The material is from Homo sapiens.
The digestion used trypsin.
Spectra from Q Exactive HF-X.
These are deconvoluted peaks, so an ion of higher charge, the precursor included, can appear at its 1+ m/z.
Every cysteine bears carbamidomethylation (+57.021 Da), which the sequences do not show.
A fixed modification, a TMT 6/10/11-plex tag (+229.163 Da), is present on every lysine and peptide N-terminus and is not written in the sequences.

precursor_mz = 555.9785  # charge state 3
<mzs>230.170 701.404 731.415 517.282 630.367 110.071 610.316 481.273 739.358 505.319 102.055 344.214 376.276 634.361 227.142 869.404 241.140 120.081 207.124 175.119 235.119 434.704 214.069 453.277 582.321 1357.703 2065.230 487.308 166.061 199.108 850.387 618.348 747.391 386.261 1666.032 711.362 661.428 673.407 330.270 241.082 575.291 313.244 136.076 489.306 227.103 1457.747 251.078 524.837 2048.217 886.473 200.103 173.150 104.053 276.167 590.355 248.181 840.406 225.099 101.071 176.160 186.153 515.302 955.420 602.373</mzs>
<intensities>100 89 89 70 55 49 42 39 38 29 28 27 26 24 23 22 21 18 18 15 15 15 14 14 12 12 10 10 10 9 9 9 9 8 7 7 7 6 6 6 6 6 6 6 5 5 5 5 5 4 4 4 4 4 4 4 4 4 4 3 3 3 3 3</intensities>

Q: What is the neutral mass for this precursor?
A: 1664.914 Da, which is the difference m/z − 1.00728 multiplied by 3.

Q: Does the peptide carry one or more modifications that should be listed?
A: No modifications to list.

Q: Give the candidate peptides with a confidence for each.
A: TADLAPHPEEK - secure

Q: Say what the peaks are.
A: whole tag (230.17), b5 (701.40), y4 (731.42), b3 (517.28), b4 (630.37), immonium H (110.07), y2 (505.32), immonium E (102.06), y1 (376.28), y3 (634.36), y2-H2O (487.31), a5 (673.41), a4 (602.37)

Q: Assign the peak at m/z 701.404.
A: The peak at m/z 701.404 belongs to b5, i.e. the first 5 residues (TADLA), charge 1+.

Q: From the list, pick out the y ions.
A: y1, y2, y3 and y4.

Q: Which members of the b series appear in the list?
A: b3, b4 and b5.

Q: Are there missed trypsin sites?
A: None were missed.